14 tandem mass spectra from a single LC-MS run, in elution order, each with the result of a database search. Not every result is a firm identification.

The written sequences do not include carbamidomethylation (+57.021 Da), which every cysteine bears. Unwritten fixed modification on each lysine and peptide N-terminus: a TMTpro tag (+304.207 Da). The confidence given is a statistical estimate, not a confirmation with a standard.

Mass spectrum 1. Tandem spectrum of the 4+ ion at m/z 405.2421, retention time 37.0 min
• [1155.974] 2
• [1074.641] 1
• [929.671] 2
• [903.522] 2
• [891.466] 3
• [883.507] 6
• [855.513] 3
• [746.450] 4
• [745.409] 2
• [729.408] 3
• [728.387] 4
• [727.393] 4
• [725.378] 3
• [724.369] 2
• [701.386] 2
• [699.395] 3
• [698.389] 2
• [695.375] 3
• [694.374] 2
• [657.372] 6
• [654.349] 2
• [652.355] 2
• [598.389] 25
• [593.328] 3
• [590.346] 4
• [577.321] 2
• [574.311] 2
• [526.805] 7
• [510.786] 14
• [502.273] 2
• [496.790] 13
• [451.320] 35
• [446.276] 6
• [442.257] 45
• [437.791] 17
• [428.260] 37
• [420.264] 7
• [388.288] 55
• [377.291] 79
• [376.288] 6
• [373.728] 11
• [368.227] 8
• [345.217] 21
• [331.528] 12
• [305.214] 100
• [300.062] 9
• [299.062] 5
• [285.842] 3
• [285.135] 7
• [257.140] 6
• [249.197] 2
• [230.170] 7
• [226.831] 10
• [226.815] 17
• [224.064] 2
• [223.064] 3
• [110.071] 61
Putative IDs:
- RIDGHHFK | 99%
Formula: C61[13C]14H118N18[15N]4O17; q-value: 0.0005; Species: Bdellovibrio bacteriovorus
Labelled peaks:
451.320  y1
598.389  y2
368.227  y3^2
345.217  b3^2
746.450  b4
373.728  b4^2
883.507  b5
442.257  b5^2
510.786  b6^2
502.273  b6-NH3^2
855.513  a5
110.071  Imm-H
305.214  cleaved tag

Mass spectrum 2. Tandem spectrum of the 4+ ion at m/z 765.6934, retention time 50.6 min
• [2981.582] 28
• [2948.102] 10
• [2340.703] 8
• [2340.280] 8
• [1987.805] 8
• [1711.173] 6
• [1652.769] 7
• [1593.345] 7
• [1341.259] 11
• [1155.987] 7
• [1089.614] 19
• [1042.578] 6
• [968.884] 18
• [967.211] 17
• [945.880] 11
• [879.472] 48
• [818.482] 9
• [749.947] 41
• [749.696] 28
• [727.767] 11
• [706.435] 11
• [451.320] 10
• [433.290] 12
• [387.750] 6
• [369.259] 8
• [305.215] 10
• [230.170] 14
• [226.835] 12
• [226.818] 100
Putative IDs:
- KQPM[+15.9949]TVDNKPLPDESK | 90%
Formula: C110[13C]28H231N25[15N]8O40S; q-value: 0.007; Species: Bdellovibrio bacteriovorus
Labelled peaks:
451.320  y1
879.472  y5
1089.614  y7
818.482  y9^2
369.259  b1^2
433.290  b2^2
727.767  b11^3
749.696  p-CH4SO^4
305.215  cleaved tag
749.947  p-CH4SO^4 iso1

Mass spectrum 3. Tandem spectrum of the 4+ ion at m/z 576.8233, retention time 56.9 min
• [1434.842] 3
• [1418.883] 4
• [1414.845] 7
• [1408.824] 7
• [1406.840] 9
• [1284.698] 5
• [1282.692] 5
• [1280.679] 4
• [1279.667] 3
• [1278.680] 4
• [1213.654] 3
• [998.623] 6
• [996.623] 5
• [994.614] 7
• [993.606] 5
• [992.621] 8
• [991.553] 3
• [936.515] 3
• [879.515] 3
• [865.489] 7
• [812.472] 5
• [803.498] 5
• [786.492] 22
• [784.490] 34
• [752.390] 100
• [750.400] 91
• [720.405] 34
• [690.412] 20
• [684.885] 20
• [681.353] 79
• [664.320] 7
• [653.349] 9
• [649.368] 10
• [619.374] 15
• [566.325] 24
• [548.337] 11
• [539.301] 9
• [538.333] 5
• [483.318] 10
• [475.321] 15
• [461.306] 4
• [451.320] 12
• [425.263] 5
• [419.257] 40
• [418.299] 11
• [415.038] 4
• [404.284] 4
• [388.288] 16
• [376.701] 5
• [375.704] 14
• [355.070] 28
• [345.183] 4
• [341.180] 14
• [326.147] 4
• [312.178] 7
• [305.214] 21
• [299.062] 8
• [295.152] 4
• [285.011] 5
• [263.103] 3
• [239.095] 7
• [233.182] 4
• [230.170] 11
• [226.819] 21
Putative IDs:
- NFDALAAKDPNNIHR | 99%
Formula: C89[13C]14H164N26[15N]4O29; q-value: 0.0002; Species: Bdellovibrio bacteriovorus
Labelled peaks:
312.178  y2
425.263  y3
539.301  y4
653.349  y5
750.400  y6
375.704  y6^2
649.368  y8^2
684.885  y9^2
720.405  y10^2
812.472  y12^2
419.257  b1
566.325  b2
681.353  b3
752.390  b4
936.515  b6
295.152  y2-NH3
664.320  b3-NH3
538.333  a2
263.103  FD internal
326.147  PNN internal
548.337  KD internal
619.374  AKD internal
690.412  AAKD internal
305.214  cleaved tag

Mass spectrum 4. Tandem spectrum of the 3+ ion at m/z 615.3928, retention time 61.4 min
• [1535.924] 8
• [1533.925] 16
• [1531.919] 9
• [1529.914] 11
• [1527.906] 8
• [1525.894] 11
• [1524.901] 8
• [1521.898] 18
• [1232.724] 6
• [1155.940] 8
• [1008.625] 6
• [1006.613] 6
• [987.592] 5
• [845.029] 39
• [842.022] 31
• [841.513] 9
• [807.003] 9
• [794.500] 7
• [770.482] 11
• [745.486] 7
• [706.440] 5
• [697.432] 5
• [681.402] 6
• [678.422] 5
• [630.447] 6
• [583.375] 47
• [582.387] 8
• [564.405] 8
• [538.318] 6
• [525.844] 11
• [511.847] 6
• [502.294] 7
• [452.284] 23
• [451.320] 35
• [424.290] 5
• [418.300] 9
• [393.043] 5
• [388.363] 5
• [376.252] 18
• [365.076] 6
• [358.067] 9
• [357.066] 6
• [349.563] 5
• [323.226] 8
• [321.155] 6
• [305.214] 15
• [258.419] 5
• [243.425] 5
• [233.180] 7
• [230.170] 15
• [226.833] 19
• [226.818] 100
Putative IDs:
- ALKEITEK | 90%
Formula: C65[13C]21H149N13[15N]6O23; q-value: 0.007; Species: Bdellovibrio bacteriovorus
Labelled peaks:
451.320  y1
794.500  y4
678.422  y6^2
376.252  b1
525.844  b4^2
582.387  b5^2
697.432  b7^2
305.214  cleaved tag

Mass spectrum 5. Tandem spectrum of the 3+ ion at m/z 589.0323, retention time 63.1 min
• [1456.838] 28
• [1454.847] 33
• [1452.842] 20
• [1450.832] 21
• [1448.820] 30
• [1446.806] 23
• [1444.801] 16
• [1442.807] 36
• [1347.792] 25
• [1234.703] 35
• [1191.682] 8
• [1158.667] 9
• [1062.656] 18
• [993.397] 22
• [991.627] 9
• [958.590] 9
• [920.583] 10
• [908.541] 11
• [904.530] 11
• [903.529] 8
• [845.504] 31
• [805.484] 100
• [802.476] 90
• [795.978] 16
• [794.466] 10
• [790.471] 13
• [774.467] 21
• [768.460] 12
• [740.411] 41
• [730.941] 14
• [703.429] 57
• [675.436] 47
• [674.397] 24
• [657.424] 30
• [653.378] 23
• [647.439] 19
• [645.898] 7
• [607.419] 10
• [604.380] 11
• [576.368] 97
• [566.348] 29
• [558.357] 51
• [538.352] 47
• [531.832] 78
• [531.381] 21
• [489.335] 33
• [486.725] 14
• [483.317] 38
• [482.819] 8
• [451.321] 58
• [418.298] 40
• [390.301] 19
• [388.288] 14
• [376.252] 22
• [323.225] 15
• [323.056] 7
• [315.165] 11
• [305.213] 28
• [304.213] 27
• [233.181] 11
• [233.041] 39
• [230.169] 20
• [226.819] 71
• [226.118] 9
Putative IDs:
- LIGDAALAEKR | 99%
Formula: C66[13C]14H139N17[15N]4O22; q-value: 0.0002; Species: Bdellovibrio bacteriovorus
Labelled peaks:
607.419  y2
304.213  y2^2
920.583  y5
991.627  y6
1062.656  y7
531.832  y7^2
1234.703  y9
1347.792  y10
674.397  y10^2
418.298  b1
531.381  b2
703.429  b4
774.467  b5
845.504  b6
958.590  b7
1158.667  b9
790.471  y4-NH3
390.301  a1
675.436  a4
305.213  cleaved tag

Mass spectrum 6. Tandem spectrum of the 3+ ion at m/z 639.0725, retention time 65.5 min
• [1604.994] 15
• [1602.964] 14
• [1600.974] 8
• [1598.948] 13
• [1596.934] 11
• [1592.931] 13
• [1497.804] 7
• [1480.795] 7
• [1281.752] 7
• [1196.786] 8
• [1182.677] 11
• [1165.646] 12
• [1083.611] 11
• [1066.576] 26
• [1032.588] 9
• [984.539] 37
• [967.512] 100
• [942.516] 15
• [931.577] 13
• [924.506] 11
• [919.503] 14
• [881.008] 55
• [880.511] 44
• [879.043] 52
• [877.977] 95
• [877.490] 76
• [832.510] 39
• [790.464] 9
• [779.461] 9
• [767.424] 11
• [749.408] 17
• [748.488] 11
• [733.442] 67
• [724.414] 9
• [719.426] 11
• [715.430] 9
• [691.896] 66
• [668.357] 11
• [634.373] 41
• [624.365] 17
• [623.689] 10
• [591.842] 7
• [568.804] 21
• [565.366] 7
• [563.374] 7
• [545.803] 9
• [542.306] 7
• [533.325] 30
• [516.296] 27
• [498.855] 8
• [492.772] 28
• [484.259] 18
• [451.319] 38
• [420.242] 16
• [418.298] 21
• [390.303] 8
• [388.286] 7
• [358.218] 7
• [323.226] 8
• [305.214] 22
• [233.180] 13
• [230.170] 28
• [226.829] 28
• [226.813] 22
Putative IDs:
- DLSVAELKK | 90%
Formula: C68[13C]21H154N14[15N]6O24; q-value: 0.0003; Species: Bdellovibrio bacteriovorus
Labelled peaks:
451.319  y1
498.855  y3^2
563.374  y4^2
1196.786  y5
748.488  y8^2
420.242  b1
533.325  b2
719.426  b4
790.464  b5
919.503  b6
1032.588  b7
305.214  cleaved tag
Likely also present: LDTVVVPTNRPMIR, 3+, precursor 639.04. Ions: y4 516.296, b3 634.373, b4 733.442, b5 832.510, b6 931.577, y8 984.539, y9 1083.611, y10 1182.677, y11 1281.752

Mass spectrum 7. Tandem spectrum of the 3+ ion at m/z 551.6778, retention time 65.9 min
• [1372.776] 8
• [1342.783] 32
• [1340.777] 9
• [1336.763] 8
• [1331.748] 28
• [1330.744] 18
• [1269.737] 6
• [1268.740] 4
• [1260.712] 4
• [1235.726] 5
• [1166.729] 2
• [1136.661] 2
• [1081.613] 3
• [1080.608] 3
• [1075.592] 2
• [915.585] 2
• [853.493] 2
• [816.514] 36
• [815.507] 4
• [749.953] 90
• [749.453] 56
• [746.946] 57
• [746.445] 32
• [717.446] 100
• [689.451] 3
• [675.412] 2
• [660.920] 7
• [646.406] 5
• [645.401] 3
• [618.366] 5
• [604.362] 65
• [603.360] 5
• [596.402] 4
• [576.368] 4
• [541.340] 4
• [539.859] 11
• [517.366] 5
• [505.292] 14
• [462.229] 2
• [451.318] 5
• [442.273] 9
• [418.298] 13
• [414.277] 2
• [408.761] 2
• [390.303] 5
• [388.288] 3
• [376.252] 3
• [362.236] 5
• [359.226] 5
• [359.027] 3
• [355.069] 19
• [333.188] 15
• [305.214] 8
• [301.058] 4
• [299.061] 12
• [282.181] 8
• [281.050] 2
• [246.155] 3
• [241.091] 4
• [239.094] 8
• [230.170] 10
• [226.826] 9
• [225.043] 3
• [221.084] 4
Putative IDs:
- IVEKLESAR | 90%
Formula: C61[13C]14H131N15[15N]4O21; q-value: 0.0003; Species: Bdellovibrio bacteriovorus
Labelled peaks:
246.155  y2
333.188  y3
462.229  y4
1136.661  y7
1235.726  y8
618.366  y8^2
418.298  b1
517.366  b2
646.406  b3
539.859  b4^2
596.402  b5^2
660.920  b6^2
390.303  a1
305.214  cleaved tag

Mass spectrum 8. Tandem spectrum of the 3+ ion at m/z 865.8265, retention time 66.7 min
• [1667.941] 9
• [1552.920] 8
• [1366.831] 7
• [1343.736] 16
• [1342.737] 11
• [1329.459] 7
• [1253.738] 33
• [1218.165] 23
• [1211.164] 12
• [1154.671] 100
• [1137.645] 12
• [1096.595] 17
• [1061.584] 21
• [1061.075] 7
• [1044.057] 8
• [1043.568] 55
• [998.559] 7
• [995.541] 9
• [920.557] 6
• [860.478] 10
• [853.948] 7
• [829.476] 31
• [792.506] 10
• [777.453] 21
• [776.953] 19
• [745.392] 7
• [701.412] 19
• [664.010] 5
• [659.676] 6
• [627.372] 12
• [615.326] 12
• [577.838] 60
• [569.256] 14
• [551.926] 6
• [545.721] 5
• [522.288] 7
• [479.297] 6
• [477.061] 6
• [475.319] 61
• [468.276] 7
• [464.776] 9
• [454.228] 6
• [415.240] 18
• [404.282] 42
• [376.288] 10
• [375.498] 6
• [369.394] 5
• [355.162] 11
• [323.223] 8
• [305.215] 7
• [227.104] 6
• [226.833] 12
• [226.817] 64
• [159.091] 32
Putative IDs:
- VAPEQVDWIVPHQANKR | 99%
Formula: C105[13C]14H189N29[15N]4O31; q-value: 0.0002; Species: Bdellovibrio bacteriovorus
Labelled peaks:
792.506  y4
920.557  y5
1154.671  y7
577.838  y7^2
1253.738  y8
627.372  y8^2
1366.831  y9
1552.920  y10
776.953  y10^2
1667.941  y11
1061.075  y15^2
1096.595  y16^2
404.282  b1
475.319  b2
701.412  b4
829.476  b5
1043.568  b7
1342.737  b9
1211.164  b16^2
1137.645  y7-NH3
376.288  a1
227.104  PE internal
355.162  PEQ internal
454.228  PEQV internal
569.256  PEQVD internal
159.091  Imm-W
305.215  cleaved tag
777.453  y10^2 iso1
1343.736  b9 iso1

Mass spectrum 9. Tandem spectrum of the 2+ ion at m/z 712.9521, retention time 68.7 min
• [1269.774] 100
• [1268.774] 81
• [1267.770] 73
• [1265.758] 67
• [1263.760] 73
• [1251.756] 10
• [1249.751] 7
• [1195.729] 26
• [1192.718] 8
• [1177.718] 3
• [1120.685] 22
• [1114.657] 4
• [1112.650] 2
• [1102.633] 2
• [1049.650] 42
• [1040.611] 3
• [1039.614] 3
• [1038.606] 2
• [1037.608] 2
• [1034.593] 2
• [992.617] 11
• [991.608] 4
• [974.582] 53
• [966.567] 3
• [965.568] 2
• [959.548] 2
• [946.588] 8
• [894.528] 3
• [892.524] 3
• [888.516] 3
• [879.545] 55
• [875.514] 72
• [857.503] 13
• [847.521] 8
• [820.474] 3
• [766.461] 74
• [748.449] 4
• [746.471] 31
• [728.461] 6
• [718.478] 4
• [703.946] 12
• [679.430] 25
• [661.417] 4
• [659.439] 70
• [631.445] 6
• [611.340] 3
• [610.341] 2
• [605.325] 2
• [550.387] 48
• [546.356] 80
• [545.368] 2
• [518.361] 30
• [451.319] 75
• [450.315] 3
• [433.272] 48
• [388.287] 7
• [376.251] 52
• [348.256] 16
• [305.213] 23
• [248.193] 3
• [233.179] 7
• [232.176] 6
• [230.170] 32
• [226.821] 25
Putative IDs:
- AGILSEVK | 99%
Formula: C52[13C]14H115N11[15N]4O18; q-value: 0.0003; Species: Bdellovibrio bacteriovorus
Labelled peaks:
451.319  y1
550.387  y2
679.430  y3
766.461  y4
879.545  y5
1049.650  y7
376.251  b1
433.272  b2
546.356  b3
659.439  b4
746.471  b5
875.514  b6
974.582  b7
661.417  y3-H2O
748.449  y4-H2O
728.461  b5-H2O
857.503  b6-H2O
348.256  a1
518.361  a3
631.445  a4
718.478  a5
847.521  a6
946.588  a7
703.946  p-H2O^2
305.213  cleaved tag

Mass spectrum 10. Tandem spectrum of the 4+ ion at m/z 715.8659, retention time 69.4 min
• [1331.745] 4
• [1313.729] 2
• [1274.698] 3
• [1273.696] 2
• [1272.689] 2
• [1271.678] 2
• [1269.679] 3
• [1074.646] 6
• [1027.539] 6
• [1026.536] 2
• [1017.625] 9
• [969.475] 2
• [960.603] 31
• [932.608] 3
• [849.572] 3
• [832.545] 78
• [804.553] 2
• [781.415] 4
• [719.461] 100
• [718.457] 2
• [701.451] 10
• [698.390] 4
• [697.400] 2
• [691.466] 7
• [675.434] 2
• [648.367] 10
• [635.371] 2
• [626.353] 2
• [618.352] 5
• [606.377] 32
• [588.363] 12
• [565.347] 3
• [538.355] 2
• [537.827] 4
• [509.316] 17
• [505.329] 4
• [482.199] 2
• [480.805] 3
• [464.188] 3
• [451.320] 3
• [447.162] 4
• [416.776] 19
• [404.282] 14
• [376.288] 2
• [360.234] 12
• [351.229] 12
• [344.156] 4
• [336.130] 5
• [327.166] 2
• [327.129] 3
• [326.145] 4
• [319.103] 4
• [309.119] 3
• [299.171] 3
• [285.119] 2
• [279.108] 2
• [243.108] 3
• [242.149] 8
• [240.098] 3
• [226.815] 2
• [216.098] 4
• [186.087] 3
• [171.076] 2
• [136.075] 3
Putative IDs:
- QGGAYMGYNGPLSASVYTSNSK | 60%
- other | 40%
Labelled peaks:
451.320  y1
538.355  y2
618.352  b4
781.415  b5
969.475  b7
635.371  y3-NH3
136.075  Imm-Y

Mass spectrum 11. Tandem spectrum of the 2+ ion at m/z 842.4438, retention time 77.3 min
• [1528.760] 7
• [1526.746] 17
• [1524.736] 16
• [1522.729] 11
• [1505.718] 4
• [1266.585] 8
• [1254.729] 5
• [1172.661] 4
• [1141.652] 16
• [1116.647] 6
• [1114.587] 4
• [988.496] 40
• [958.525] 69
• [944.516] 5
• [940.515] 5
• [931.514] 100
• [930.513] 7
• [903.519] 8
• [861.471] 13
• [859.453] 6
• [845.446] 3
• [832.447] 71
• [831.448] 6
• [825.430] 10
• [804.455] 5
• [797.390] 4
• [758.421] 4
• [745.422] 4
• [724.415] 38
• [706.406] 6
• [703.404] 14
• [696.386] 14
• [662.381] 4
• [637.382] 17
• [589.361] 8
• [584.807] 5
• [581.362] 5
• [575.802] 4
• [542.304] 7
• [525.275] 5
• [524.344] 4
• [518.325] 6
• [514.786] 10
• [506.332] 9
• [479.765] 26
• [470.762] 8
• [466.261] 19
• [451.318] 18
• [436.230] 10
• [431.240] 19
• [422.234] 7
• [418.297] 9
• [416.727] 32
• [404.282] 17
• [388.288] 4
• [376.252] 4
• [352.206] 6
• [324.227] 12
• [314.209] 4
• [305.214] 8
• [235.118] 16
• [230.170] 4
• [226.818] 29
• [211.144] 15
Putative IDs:
- LYDYPWPGNVR | 90%
Formula: C74[13C]7H115N17[15N]2O20; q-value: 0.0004; Species: Bdellovibrio bacteriovorus
Labelled peaks:
542.304  y5
825.430  y7
988.496  y8
1266.585  y10
418.297  b1
581.362  b2
696.386  b3
859.453  b4
525.275  y5-NH3
831.448  a4
305.214  cleaved tag

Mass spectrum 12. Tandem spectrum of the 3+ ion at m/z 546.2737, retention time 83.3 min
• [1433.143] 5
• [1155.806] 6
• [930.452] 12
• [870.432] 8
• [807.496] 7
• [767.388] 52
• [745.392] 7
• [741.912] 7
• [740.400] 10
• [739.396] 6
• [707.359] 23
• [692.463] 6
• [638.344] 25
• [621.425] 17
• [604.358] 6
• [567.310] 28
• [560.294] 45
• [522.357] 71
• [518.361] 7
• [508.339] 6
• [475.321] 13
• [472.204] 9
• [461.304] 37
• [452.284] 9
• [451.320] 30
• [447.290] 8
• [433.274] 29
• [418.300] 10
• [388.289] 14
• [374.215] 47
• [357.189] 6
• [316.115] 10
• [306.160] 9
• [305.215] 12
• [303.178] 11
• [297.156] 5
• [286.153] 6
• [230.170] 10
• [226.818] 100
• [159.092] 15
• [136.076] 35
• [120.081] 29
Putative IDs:
- FDAEYFWAGAR | 99%
Formula: C72[13C]7H106N16[15N]2O20; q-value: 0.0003; Species: Bdellovibrio bacteriovorus
Labelled peaks:
303.178  y3
374.215  y4
560.294  y5
707.359  y6
870.432  y7
452.284  b1
567.310  b2
638.344  b3
767.388  b4
930.452  b5
286.153  y3-NH3
357.189  y4-NH3
739.396  a4
316.115  DAE internal
120.081  Imm-F
136.076  Imm-Y
159.092  Imm-W
305.215  cleaved tag

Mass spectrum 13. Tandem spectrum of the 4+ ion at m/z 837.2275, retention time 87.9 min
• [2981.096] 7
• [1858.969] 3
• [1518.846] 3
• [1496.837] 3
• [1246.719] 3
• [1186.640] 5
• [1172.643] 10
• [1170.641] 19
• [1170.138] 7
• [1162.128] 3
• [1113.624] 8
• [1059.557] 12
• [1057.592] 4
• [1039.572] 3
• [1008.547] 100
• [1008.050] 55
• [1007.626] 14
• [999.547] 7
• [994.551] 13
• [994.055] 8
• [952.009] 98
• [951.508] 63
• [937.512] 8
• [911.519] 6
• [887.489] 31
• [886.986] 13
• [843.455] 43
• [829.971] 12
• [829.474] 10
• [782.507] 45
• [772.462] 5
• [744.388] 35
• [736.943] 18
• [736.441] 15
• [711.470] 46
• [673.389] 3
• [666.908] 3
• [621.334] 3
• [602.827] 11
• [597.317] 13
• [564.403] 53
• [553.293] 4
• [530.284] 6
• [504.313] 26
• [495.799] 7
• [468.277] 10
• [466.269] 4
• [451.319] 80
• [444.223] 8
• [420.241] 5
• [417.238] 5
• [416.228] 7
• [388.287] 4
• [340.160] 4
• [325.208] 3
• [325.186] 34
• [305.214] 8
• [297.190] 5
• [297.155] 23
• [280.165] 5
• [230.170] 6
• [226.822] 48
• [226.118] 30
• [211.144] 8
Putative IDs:
- YEFVPVKADDEIPLNPQAFIK | 99%
Formula: C139[13C]21H248N28[15N]6O42; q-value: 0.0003; Species: Bdellovibrio bacteriovorus
Labelled peaks:
451.319  y1
564.403  y2
711.470  y3
782.507  y4
1007.626  y6
504.313  y6^2
468.277  b1
597.317  b2
744.388  b3
843.455  b4
1039.572  b6
736.441  b7^2
829.474  b9^2
886.986  b10^2
951.508  b11^2
1008.050  b12^2
1170.138  b15^2
495.799  y6-NH3^2
211.144  IP internal
226.118  PQ internal
297.155  PQA internal
325.186  PLN internal
340.160  NPQ internal
444.223  PQAF internal
621.334  PLNPQA internal
305.214  cleaved tag
736.943  b7^2 iso1
829.971  b9^2 iso1
952.009  b11^2 iso1
1008.547  b12^2 iso1
1170.641  b15^2 iso1

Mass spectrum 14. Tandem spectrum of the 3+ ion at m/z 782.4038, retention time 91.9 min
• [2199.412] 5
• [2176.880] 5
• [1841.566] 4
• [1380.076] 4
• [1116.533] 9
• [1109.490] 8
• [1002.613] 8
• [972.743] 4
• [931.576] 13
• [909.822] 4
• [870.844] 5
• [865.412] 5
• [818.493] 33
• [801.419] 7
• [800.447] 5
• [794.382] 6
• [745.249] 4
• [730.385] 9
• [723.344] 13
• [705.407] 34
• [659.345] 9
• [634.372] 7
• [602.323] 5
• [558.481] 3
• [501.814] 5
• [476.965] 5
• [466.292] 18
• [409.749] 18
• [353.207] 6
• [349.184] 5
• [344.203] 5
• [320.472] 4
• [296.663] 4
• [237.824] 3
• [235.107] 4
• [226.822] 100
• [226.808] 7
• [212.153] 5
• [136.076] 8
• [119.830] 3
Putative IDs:
- EVTALLAYAEDAAGGLM[+15.9949]SSR | 99%
Formula: C94[13C]7H166N24[15N]2O35S; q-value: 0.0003; Species: Bdellovibrio bacteriovorus
Labelled peaks:
349.184  y3
723.344  y7
794.382  y8
865.412  y9
1109.490  y11
634.372  b3
705.407  b4
818.493  b5
931.576  b6
1002.613  b7
602.323  y6-CH4SO
659.345  y7-CH4SO
730.385  y8-CH4SO
801.419  y9-CH4SO
136.076  Imm-Y

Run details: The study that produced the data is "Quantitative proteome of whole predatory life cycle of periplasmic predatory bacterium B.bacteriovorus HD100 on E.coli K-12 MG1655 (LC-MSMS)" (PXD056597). Derived from Bdellovibrio bacteriovorus HD100. Experimental condition: strain: HD100 and K-12 MG1655; material: cell pellet; genotype: wild type; medium: Ca/HEPES buffer. Peptides were produced with trypsin as the protease. Instrument of acquisition: Orbitrap Fusion Lumos.